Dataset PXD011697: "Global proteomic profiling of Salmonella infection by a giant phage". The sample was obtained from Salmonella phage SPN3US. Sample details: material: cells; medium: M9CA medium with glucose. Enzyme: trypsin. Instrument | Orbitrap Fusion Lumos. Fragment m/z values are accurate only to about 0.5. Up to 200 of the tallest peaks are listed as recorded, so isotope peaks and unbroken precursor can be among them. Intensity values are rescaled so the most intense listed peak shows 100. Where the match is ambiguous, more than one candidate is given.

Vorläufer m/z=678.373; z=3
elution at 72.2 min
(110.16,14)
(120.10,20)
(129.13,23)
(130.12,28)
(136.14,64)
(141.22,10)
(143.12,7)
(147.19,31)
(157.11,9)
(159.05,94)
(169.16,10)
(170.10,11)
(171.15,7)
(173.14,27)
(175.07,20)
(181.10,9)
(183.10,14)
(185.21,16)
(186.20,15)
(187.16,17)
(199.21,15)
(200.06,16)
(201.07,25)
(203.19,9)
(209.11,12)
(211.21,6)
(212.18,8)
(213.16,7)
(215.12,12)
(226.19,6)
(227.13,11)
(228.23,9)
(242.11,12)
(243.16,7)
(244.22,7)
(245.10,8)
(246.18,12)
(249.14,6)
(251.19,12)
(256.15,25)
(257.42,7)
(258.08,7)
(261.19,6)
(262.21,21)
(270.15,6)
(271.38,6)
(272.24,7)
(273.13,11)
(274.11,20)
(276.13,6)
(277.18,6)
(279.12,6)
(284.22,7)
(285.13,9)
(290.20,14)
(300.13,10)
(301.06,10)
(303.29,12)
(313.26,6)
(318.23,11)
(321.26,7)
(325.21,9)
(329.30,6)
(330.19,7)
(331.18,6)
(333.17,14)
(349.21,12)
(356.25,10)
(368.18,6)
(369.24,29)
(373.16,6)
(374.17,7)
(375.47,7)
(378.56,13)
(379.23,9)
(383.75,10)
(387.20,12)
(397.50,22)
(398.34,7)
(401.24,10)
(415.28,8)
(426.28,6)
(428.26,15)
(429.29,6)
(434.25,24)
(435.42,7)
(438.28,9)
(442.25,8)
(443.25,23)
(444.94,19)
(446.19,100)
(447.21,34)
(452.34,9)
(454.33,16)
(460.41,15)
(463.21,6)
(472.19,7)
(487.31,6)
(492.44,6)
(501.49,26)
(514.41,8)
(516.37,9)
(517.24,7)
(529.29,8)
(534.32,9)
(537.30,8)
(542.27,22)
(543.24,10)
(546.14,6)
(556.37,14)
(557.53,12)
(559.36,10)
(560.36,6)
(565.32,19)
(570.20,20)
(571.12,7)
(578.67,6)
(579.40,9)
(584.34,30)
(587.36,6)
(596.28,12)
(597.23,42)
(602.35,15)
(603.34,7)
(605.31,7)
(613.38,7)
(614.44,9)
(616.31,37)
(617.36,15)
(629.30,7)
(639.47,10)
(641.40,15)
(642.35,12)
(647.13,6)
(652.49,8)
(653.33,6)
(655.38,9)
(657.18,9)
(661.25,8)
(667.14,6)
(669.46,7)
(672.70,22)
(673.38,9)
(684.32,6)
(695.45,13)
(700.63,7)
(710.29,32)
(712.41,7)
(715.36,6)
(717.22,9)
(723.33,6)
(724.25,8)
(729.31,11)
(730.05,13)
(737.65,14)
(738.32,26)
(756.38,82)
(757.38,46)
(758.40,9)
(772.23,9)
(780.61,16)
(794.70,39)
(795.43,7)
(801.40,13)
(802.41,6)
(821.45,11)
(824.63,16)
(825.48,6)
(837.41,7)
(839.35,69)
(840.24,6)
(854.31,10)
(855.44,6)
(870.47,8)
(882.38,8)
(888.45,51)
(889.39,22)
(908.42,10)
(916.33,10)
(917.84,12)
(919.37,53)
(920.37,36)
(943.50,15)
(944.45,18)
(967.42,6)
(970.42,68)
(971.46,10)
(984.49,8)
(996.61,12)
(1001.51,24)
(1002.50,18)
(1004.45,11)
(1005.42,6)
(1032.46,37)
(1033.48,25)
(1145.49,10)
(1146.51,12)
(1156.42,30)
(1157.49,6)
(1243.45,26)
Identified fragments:
- y1 +K, 147.19
- y2 +D, 262.21
- y3 +S, 349.21
- y4 +P, 446.19
- y5 +I, 559.36
- y6 +G, 616.31
- y7 +K(+57.02), 801.40
- y8 +S, 888.45
- y9 +I, 1001.51
- y9++, 501.49
- y11++ +YL, 639.47
- y15++, 839.35
- b3 +RAQ, 356.25
- b4 +S, 443.25
- b5 +V, 542.27
- b6 +V, 641.40
- b7 +D, 756.38
- b8 +Y, 919.37
- b8++, 460.41
- b9 +L, 1032.46
- b14++, 794.70
- y2-NH3, 245.10
- y8-H2O, 870.47
- a1 or y1-H2O, 129.13
- b7-H2O or b13++, 738.32
- imm. Y, 136.14
- y4 isotope, 447.21
- b5 isotope, 543.24
- y6 isotope, 617.36
- b7 isotope, 757.38
- y7 isotope, 802.41
- y8 isotope, 889.39
- b8 isotope, 920.37
- y9 isotope, 1002.50
- b9 isotope, 1033.48
Suggested sequence: RAQSVVDYLISK(+57.02)GIPSDK
Assignment confidence: highly likely, 90%
Modified residues: carbamidomethylation on K12
Backbone bonds with an ion: 15 of 17